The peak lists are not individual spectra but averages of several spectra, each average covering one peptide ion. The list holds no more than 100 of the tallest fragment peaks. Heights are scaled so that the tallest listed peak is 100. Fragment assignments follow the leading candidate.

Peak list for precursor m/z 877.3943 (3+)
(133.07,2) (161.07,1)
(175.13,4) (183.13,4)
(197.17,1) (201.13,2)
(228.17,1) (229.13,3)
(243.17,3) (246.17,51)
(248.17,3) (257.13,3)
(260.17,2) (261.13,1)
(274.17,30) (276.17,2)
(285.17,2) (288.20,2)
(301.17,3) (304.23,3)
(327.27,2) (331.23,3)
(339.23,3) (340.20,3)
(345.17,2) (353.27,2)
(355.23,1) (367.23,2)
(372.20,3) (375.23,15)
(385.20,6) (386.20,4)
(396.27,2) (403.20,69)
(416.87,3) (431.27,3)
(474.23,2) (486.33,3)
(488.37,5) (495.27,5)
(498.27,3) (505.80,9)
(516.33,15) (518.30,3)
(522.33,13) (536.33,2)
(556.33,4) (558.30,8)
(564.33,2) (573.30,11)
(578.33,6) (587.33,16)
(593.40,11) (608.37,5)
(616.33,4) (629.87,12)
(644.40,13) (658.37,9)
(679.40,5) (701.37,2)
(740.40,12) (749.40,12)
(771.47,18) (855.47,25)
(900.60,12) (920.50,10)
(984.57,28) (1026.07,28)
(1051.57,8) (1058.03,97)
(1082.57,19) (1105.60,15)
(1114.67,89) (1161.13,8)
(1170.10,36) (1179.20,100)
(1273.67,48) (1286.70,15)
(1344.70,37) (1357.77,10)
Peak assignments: 175.13: y1, 304.23: y2, 375.23: y3, 522.33: y4, 593.40: y5, 740.40: y6, 855.47: y7, 984.57: y8, 558.30: y9^2, 1273.67: y11, 1344.70: y12, 1058.03: y20^2, 1114.67: y21^2, 1179.20: y22^2, 274.17: b2, 403.20: b3, 516.33: b4, 573.30: b5, 644.40: b6, 505.80: b10^2, 587.33: b11^2, 1286.70: b12, 1357.77: b13, 679.40: b13^2, 1105.60: y21-18^2, 1170.10: y22-18^2, 385.20: b3-18, 498.27: b4-18, 749.40: b15-18^2, 246.17: a2, 488.37: a4
Best hit: C(cam)LELGAASAHYIAGTMEDM(ox)AFAER
How sure: confident, 99%
Other contenders: none close
Molecular formula: C111H172N30O38S3; Intensity explained: 78%; Bonds covered: 18 of 23; Order not fixed by the main ion series: C1-L2, A7-H10, G14-T15

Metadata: The sample derives from Rattus norvegicus. Fragmentation type: CID. Expect fragment mass errors of up to 0.5 m/z.